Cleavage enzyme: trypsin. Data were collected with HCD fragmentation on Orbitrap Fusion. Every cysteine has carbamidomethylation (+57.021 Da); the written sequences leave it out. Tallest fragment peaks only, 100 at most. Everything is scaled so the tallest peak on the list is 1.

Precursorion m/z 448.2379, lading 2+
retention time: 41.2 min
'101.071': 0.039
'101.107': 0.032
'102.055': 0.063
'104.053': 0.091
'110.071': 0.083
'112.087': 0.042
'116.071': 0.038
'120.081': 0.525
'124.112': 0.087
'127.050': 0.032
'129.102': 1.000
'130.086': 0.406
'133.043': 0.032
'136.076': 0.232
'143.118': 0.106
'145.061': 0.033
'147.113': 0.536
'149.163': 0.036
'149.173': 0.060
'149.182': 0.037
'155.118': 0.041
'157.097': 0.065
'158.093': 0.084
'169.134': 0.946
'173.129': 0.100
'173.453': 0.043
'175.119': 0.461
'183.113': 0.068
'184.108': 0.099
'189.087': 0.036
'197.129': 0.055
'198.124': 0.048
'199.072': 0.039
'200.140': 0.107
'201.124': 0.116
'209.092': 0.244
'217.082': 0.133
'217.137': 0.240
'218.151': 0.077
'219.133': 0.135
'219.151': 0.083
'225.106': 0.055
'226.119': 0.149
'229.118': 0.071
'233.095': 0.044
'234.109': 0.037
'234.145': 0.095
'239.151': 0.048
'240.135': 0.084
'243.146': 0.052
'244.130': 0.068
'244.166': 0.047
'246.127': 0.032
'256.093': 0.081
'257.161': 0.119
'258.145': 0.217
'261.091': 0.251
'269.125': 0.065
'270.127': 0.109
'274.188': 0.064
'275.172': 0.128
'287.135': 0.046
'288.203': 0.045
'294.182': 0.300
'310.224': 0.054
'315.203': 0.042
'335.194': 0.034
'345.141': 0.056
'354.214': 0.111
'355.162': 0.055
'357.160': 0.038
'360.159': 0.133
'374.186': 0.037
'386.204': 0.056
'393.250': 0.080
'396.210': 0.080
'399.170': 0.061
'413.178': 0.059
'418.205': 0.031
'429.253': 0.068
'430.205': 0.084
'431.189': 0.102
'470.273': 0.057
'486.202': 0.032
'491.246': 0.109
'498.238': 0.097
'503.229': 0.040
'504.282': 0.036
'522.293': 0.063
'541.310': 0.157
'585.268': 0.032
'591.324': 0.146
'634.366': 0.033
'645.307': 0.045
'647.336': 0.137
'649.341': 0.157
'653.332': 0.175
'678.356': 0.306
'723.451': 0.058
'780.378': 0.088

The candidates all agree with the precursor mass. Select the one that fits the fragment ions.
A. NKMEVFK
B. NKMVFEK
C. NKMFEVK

A fits best. b and y ions that find a matching peak: 8 for A, 5 for B and 5 for C.

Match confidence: almost certain, 99%
Fragment annotation:
101.107 immonium K
102.055 immonium E
104.053 immonium M
120.081 immonium F
129.102 y1-H2O
130.086 y1-NH3
147.113 y1
226.119 b2-NH3
243.146 b2
294.182 y2
357.160 b3-NH3
360.159 int(MEV)
374.186 b3
393.250 y3
486.202 b4-NH3
503.229 b4
504.282 y4-H2O
522.293 y4
585.268 b5-NH3
653.332 y5